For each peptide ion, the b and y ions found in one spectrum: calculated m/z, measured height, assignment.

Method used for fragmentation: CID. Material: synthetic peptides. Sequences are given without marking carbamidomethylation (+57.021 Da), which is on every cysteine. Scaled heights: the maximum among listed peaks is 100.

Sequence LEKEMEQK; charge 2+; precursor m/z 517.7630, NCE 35
147.113 2 y1
243.134 27 b2
268.131 2 y4++
275.171 17 y2
316.160 2 b5++
332.652 7 y5++
371.229 10 b3
380.681 5 b6++
396.700 78 y6++
404.214 8 y3
444.710 8 b7++
461.221 28 y7++
500.271 100 b4
535.254 18 y4
631.312 8 b5
664.297 42 y5
760.355 40 b6
792.392 85 y6
888.413 25 b7
921.435 3 y7

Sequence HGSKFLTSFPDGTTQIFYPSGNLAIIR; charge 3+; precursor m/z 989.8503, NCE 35
470.782 4 y9++
552.314 4 y10++
609.301 4 b11++
670.367 4 b6
688.336 4 b13++
738.859 4 b14++
756.473 6 y7
771.415 4 b7
796.943 2 y14++
802.889 13 b15++
843.505 6 y8
847.467 4 y15++
858.447 8 b8
859.431 28 b16++
933.491 38 y17++
940.557 100 y9
1005.515 26 b9
1014.497 43 b18++
1055.552 8 y19++
1063.023 2 b19++
1103.621 36 y10
1135.050 4 b21++
1149.592 4 y21++
1192.071 2 b22++
1206.134 6 y22++
1217.595 6 b11
1248.613 6 b23++
1250.689 43 y11
1274.616 2 b12
1284.132 2 b24++
1340.674 8 b25++
1363.773 9 y12
1375.664 2 b13
1387.232 2 y25++
1397.216 2 b26++
1415.742 2 y26++
1491.832 4 y13

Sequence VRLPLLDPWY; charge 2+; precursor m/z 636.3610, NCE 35
256.177 10 b2
368.160 10 y2
369.261 11 b3
404.258 2 b7++
465.213 91 y3
466.314 14 b4
545.824 47 b9++
579.398 21 b5
580.240 65 y4
586.827 6 y9++
692.482 65 b6
693.324 30 y5
806.408 2 y6
807.509 100 b7
903.461 13 y7
904.561 12 b8
1016.545 6 y8
1090.641 16 b9

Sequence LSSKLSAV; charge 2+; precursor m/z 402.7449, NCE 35
118.086 4 y1
189.123 5 y2
201.123 38 b2
276.155 2 y3
344.205 7 b7++
389.239 3 y4
416.250 2 b4
517.334 3 y5
529.334 3 b5
604.366 100 y6
616.366 7 b6
687.404 31 b7
691.398 31 y7

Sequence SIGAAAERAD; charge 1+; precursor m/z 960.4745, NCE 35
361.183 27 y3
400.219 7 b5
471.256 2 b6
561.263 7 y5
600.299 5 b7
632.300 3 y6
703.337 6 y7
756.400 100 b8
760.358 10 y8
827.437 98 b9
873.442 4 y9

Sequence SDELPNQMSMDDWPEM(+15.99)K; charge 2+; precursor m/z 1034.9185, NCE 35
332.109 2 b3
445.193 4 b4
520.244 33 y4
542.246 2 b5
656.289 2 b6
706.323 20 y5
707.278 8 y11++
784.347 5 b7
812.826 100 y13++
821.350 6 y6
869.368 20 y14++
915.388 11 b8
933.889 3 y15++
936.377 11 y7
991.402 2 y16++
1002.420 8 b9
1067.417 6 y8
1133.460 3 b10
1154.449 23 y9
1248.487 3 b11
1285.490 12 y10
1363.514 13 b12
1413.548 3 y11
1527.591 2 y12
1549.593 24 b13
1624.644 21 y13
1922.724 2 b16

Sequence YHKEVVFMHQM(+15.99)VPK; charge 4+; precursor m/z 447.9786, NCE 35
147.113 3 y1
186.761 1 b4+++
215.116 2 b3++
244.166 15 y2
245.638 2 y4++
252.467 1 y6+++
279.637 4 b4++
301.130 24 b2
301.829 4 b7+++
309.668 7 y5++
329.171 24 b5++
343.234 3 y3
345.509 6 b8+++
378.197 50 y6++
391.195 16 b9+++
411.216 4 y10+++
429.224 10 b3
433.882 13 b10+++
452.240 3 b7++
482.893 23 b11+++
490.269 6 y4
496.928 17 y12+++
515.916 8 b12+++
517.252 100 y8++
542.615 62 y13+++
548.267 2 b13+++
558.267 10 b4
566.786 48 y9++
586.289 21 b9++
616.320 10 y10++
618.328 14 y5
650.319 2 b10++
657.336 9 b5
680.841 7 y11++
723.836 13 b11++
755.387 5 y6
756.404 8 b6
773.371 16 b12++

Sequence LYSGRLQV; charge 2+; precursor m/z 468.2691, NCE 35
277.155 33 b2
364.187 4 b3
409.730 21 b7++
411.727 4 y7++
572.352 6 y5
577.309 1 b5
659.383 100 y6
690.393 2 b6
818.452 2 b7
822.447 4 y7

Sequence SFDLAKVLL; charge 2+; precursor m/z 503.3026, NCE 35
235.108 27 b2
245.186 21 y2
331.679 1 b6++
344.254 5 y3
350.135 47 b3
381.213 3 b7++
386.252 2 y7++
437.755 66 b8++
459.787 22 y8++
463.219 31 b4
472.349 40 y4
534.256 28 b5
543.386 65 y5
656.471 27 y6
662.351 11 b6
761.419 48 b7
771.497 91 y7
874.503 100 b8

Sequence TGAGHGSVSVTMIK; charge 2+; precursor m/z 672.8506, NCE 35
260.197 7 y2
391.237 7 y3
424.194 22 b5
477.736 9 b11++
481.215 10 b6
492.285 16 y4
529.787 46 y10++
543.256 5 b12++
558.298 30 y11++
568.247 7 b7
591.353 6 y5
593.816 27 y12++
599.798 2 b13++
622.327 15 y13++
667.316 2 b8
678.385 10 y6
754.348 4 b9
777.454 20 y7
853.416 11 b10
864.486 25 y8
921.507 100 y9
954.464 16 b11
1058.566 10 y10
1085.504 27 b12
1115.588 5 y11
1198.589 22 b13

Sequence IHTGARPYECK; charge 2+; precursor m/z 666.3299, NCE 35
251.150 46 b2
307.143 30 y2
352.198 9 b3
367.209 2 b7++
409.219 2 b4
426.705 7 y6++
436.186 2 y3
462.224 2 y7++
480.257 3 b5
513.262 10 b9++
541.258 10 y9++
593.277 23 b10++
599.249 2 y4
609.788 51 y10++
636.358 41 b6
696.302 19 y5
733.410 3 b7
852.403 10 y6
896.474 8 b8
923.440 4 y7
980.462 38 y8
1025.516 60 b9
1081.510 100 y9
1185.547 7 b10

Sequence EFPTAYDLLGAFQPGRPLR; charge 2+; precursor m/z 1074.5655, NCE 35
385.256 10 y3
521.301 2 y9++
549.812 16 y10++
598.378 2 y5
695.431 12 y6
709.319 2 b6
720.410 16 y13++
801.941 4 y14++
823.490 4 y7
824.346 4 b7
837.460 8 y15++
887.984 6 y16++
936.510 33 y17++
937.430 10 b8
970.558 6 y8
987.510 2 b18++
1010.044 100 y18++
1041.595 6 y9
1050.514 4 b9
1098.617 6 y10
1178.573 4 b11
1211.701 2 y11
1324.785 10 y12
1325.641 12 b12
1439.812 2 y13
1453.700 2 b13
1763.875 4 b16
1974.012 4 b18

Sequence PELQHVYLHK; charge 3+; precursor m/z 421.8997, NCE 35
147.113 10 y1
199.132 25 y3++
227.103 32 b2
280.663 4 y4++
284.172 5 y2
303.156 88 b5++
330.197 16 y5++
340.187 9 b3
352.690 100 b6++
397.256 12 y3
398.727 15 y6++
434.222 11 b7++
462.756 5 y7++
468.245 17 b4
490.764 6 b8++
519.298 72 y8++
559.293 100 b9++
560.319 83 y4
583.819 26 y9++
605.304 67 b5
659.388 20 y5
704.373 5 b6
796.446 5 y6
867.436 3 b7
980.520 16 b8

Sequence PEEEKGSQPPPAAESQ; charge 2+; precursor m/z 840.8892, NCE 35
356.145 1 b3
363.151 1 y3
434.188 2 y4
485.188 3 b4
602.278 5 y6
613.283 5 b5
659.817 2 b13++
670.304 1 b6
699.331 12 y7
724.339 8 b14++
727.842 1 y14++
757.336 4 b7
767.855 8 b15++
796.384 100 y8
885.395 80 b8
924.442 2 y9
982.448 9 b9
1068.496 3 y11
1079.500 4 b10
1196.591 3 y12
1247.590 5 b12
1318.627 4 b13
1325.633 1 y13
1447.670 3 b14
1454.676 1 y14